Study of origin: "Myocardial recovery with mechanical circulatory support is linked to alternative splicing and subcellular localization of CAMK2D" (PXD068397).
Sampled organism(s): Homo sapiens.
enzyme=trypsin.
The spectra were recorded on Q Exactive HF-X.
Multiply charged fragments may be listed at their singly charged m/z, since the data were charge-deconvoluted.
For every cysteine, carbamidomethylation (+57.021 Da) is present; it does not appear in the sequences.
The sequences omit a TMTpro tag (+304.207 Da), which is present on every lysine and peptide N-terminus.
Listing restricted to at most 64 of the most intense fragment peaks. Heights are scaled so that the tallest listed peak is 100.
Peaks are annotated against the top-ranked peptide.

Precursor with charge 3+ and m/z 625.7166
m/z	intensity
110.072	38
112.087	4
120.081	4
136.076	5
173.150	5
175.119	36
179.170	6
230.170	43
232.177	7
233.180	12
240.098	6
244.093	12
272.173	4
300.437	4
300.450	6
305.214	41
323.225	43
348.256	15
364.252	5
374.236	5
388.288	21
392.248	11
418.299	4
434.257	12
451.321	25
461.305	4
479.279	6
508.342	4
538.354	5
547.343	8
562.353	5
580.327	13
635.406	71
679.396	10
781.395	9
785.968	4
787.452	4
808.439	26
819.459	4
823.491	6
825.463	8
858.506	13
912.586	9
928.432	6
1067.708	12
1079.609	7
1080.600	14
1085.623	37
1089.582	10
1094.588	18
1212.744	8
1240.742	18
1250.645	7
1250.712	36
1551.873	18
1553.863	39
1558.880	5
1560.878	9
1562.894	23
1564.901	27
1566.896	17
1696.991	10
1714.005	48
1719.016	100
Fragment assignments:
whole tag 305.21
a1 364.25
b1 392.25
y1 451.32
b2 479.28
y2 538.35
b3 580.33
y3 635.41
b4 679.40
b5 808.44
y4 1067.71
a6 1212.74
b6 1240.74
Putative IDs:
1. SSTVEKPSK: 99%
PTMs: only the fixed ones | Formula: C64[13C]21H146N14[15N]6O25 | Calculated mass: 1874.1295 Da | Error: -0.8 ppm | Backbone bonds with an ion: 8 of 8 | From protein: Nuclear pore complex protein Nup155 (NUP155, O75694) | Protein positions: 399-407 | Species: Homo sapiens | Observed mass: 1874.128 Da | Specificity: one end was not made by the enzyme